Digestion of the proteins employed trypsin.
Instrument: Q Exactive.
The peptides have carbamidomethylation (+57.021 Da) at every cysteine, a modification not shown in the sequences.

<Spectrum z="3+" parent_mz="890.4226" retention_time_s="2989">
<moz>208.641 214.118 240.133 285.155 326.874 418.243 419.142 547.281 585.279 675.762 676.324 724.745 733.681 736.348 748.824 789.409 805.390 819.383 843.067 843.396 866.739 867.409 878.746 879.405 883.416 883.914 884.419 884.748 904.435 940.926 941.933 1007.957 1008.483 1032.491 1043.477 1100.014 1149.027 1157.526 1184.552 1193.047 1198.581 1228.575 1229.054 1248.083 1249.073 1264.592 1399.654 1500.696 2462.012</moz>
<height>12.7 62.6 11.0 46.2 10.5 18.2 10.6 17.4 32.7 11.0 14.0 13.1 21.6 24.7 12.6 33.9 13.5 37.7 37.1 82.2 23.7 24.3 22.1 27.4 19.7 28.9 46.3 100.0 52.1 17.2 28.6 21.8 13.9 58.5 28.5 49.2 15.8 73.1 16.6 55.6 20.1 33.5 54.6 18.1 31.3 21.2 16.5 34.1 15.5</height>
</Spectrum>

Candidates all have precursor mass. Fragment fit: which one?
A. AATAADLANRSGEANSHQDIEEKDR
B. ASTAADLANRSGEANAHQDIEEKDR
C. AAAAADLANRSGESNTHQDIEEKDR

C, namely AAAAADLANRSGESNTHQDIEEKDR.

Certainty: 99%
Fragment annotation: 214.118 b3, 285.155 b4, 418.243 y3, 547.281 y4, 585.279 y9++, 676.324 y5, 736.348 y12++, 789.409 y6, 819.383 b17++, 843.067 y23+++, 843.396 y23+++ isotope, 866.739 y24+++, 883.416 b18++, 883.914 b18++ isotope, 884.419 p-H2O+++, 884.748 p-NH3+++, 904.435 y7, 940.926 b19++, 941.933 y16-H2O++, 1007.957 y17++, 1032.491 y8, 1043.477 y18++, 1100.014 y19++, 1149.027 y20-NH3++, 1157.526 y20++, 1184.552 y21-NH3++, 1193.047 y21++, 1198.581 b13, 1228.575 y22++, 1248.083 b24++, 1399.654 b15, 1500.696 b16